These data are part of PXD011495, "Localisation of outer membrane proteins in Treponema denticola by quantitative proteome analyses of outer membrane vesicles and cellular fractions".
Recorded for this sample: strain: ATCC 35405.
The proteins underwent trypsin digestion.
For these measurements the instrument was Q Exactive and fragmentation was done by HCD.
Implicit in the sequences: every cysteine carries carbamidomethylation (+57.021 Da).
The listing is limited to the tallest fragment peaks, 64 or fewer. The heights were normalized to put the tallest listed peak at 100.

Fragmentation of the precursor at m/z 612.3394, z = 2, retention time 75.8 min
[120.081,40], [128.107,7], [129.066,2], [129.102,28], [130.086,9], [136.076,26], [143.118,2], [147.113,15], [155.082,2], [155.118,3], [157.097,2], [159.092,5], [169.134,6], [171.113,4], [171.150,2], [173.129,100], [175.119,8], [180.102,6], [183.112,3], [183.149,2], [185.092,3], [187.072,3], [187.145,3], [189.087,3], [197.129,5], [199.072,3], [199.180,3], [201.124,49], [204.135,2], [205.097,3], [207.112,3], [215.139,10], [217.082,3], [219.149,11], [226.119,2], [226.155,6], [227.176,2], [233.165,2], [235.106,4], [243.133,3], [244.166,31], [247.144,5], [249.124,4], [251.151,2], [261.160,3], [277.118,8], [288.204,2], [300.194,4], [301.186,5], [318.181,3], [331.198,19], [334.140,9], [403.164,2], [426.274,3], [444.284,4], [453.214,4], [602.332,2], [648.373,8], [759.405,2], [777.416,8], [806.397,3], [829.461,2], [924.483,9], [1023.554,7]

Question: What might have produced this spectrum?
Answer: TVVFEGFLSPK, probability 99%

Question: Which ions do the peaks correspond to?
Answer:
F immonium	120.081
y1-H2O	129.102
y1-NH3	130.086
y1	147.113
internal SP-CO	157.097
a2	173.129
b2-H2O	183.112
internal SP	185.092
internal EG	187.072
b2	201.124
internal GF	205.097
internal VF-CO	219.149
y2-H2O	226.155
internal FL-CO	233.165
y2	244.166
internal VF	247.144
internal FE-CO	249.124
internal FL	261.160
internal FE	277.118
b3	300.194
internal GFL	318.181
y3	331.198
internal FEG	334.140
y4-H2O	426.274
y4	444.284
y6	648.373
y7-H2O	759.405
y7	777.416
y8	924.483
y9	1023.554

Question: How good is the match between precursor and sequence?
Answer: Error in ppm: +3.7 (calculated m/z 612.3372).